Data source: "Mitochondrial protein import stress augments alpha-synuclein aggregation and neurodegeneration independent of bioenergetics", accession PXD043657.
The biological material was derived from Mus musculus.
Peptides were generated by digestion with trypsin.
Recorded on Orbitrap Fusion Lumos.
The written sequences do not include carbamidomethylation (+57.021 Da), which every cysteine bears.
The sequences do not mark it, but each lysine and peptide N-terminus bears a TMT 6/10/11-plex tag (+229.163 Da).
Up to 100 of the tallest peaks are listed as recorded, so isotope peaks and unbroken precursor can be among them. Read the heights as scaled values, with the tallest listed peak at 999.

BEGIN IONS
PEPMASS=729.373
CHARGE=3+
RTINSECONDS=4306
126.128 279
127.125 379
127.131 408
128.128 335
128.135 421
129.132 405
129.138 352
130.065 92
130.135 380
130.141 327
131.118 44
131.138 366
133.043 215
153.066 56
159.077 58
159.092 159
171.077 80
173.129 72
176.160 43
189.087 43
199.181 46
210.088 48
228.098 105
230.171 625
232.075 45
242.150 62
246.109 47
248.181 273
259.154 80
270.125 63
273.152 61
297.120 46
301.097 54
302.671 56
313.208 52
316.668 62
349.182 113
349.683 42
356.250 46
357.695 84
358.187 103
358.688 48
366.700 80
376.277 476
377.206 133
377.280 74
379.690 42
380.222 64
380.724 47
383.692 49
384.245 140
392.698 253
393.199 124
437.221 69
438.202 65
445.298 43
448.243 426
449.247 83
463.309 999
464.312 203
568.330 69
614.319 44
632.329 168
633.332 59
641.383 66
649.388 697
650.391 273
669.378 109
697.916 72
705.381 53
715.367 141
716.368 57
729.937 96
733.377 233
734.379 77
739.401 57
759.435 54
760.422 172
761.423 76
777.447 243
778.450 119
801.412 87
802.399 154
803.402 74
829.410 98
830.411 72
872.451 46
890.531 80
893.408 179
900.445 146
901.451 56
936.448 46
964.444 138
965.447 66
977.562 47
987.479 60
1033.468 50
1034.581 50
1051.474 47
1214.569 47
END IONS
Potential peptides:
#1 M[Oxidation]APSTCASTGSLQWSK (confidence 0.99)
Modified residues: oxidation on M1; Calculated monoisotopic mass: 2185.0913 Da; Intensity explained: 80%; Backbone bonds with an ion: 14 of 15; From protein: Disintegrin and metalloproteinase domain-containing protein 10 (Adam10, O35598); Measured neutral mass: 2185.097 Da; Order not shown by the fragments: P3-S4
Ion assignments: 376.277 y1+ | 463.309 y2+ | 649.388 y3+ | 777.447 y4+ | 890.531 y5+ | 977.562 y6+ | 1034.581 y7+ | 377.206 b1+ | 448.243 b2+ | 632.329 b4+ | 733.377 b5+ | 893.408 b6+ | 964.444 b7+ | 1051.474 b8+ | 445.298 y2-H2O+ | 759.435 y4-H2O+ | 760.422 y4-NH3+ | 380.222 y4-H2O++ | 384.245 b2-CH4SO+ | 568.330 b4-CH4SO+ | 614.319 b4-H2O+ | 669.378 b5-CH4SO+ | 715.367 b5-H2O+ | 829.410 b6-CH4SO+ | 900.445 b7-CH4SO+ | 987.479 b8-CH4SO+ | 1033.468 b8-H2O+ | 705.381 a5+ | 936.448 a7+ | 159.077 AS internal | 171.077 ST-H2O internal | 189.087 ST internal | 228.098 STG-H2O internal | 232.075 CA internal | 242.150 LQ internal | 246.109 STG internal | 133.043 imm C(cam) | 159.092 imm W | 230.171 intact tag | 126.128 tag reporter | 127.125 tag reporter | 127.131 tag reporter | 128.128 tag reporter | 128.135 tag reporter | 129.132 tag reporter | 129.138 tag reporter | 130.135 tag reporter | 130.141 tag reporter | 131.138 tag reporter | 377.280 y1+ M+1 | 380.724 y4-H2O++ M+1 | 449.247 b2+ M+1 | 464.312 y2+ M+1 | 633.332 b4+ M+1 | 650.391 y3+ M+1 | 716.368 b5-H2O+ M+1 | 734.379 b5+ M+1 | 761.423 y4-NH3+ M+1 | 778.450 y4+ M+1 | 830.411 b6-CH4SO+ M+1 | 901.451 b7-CH4SO+ M+1 | 965.447 b7+ M+1